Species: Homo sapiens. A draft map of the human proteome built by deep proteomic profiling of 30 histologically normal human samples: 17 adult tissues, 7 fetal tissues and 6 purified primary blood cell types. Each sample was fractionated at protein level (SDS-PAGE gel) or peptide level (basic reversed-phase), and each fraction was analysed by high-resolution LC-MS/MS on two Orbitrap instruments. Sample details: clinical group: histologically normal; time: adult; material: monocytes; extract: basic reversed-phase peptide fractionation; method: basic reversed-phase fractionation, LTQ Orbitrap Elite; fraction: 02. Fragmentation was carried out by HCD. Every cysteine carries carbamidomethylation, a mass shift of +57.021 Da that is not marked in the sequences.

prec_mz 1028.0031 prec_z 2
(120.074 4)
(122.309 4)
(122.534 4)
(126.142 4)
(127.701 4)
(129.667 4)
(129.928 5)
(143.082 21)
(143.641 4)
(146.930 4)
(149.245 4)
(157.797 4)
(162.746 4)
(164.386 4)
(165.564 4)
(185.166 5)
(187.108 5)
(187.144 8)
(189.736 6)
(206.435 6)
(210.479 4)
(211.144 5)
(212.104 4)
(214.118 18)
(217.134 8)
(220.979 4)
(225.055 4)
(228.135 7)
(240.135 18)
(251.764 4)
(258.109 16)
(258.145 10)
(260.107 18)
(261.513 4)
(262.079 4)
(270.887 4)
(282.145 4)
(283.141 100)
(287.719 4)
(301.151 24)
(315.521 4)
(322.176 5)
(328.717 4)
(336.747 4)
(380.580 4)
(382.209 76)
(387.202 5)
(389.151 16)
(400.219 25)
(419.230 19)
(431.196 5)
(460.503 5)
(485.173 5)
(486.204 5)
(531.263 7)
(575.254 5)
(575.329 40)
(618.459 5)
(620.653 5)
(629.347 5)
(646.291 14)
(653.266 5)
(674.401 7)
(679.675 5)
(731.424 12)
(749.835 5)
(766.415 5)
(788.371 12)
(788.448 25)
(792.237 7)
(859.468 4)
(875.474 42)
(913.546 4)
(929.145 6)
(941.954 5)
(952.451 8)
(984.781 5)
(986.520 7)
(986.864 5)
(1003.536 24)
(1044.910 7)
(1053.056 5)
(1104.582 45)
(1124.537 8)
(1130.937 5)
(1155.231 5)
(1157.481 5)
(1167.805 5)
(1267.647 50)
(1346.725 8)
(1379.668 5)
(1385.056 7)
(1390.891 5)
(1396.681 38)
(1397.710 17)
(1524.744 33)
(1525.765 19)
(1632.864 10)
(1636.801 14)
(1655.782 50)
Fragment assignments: y3 +FGV = 322.176; y4 +P = 419.230; y5 +R = 575.329; y6 +V = 674.401; y7 +G = 731.424; y8 +G = 788.448; y9 +S = 875.474; y10 +Q = 1003.536; y11 +T = 1104.582; y12 +Y = 1267.647; y13 +E = 1396.681; y14 +Q = 1524.744; y15 +M = 1655.782; b1 +(+43.01)-V = 143.082; b2 +A = 214.118; b3 +S = 301.151; b4 +V = 400.219; b5 +M = 531.263; b7 +QE = 788.371; b15 = 1636.801; y10-NH3 = 986.520; y13-NH3 = 1379.668; b3-H2O = 283.141; b4-H2O = 382.209; SV internal = 187.108; ASV-H2O internal = 240.135; QE internal = 258.109; ASV internal = 258.145; MQ internal = 260.107; MQE internal = 389.151
Leading candidate: (+43.01)-VASVMQEYTQSGGVRPFGV - firm, 99%
Mods: carbamylation on the N-terminus
Error: +1.2 ppm
Matched intensity: 67%
Backbone bonds with an ion: 16 of 18
Precursor neutral mass: 2053.992 Da
Stretches of unproven order: F17-V19